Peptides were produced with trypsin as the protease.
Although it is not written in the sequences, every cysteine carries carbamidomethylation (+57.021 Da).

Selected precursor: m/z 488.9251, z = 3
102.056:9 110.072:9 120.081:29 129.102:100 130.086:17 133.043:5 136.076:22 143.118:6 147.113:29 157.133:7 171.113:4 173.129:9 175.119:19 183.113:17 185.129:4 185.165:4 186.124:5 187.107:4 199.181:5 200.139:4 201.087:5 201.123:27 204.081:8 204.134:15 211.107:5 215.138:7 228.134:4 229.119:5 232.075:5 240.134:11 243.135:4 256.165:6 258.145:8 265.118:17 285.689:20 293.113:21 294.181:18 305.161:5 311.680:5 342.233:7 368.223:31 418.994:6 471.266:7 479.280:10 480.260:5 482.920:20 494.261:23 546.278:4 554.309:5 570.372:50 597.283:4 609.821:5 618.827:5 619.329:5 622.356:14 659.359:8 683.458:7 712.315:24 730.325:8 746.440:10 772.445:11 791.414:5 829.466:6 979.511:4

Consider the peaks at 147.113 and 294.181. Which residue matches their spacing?
They sit 147.068 apart, and that matches phenylalanine (F) (residue mass 147.068).

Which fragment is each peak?
147.113 [y_1 +K], 294.181 [y_2 +F], 494.261 [y_4 +AE], 622.356 [y_5 +K], 311.680 [y_5++], 368.223 [y_6++ +I], 979.511 [y_8 +ED], 554.309 [y_9++ +K], 618.827 [y_10++ +E], 229.119 [b_2 +EV], 730.325 [b_6], 129.102 [y_1-H2O], 130.086 [y_1-NH3], 609.821 [y_10-H2O++], 659.359 [y_11-H2O++], 211.107 [b_2-H2O], 597.283 [b_5-H2O], 712.315 [b_6-H2O], 102.056 [a_1], 201.123 [a_2], 482.920 [precursor-H2O+++], 120.081 [immonium F], 619.329 [y_10++ 13C]

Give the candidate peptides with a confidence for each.
EVEKEDIKAEFK
Certainty: near certain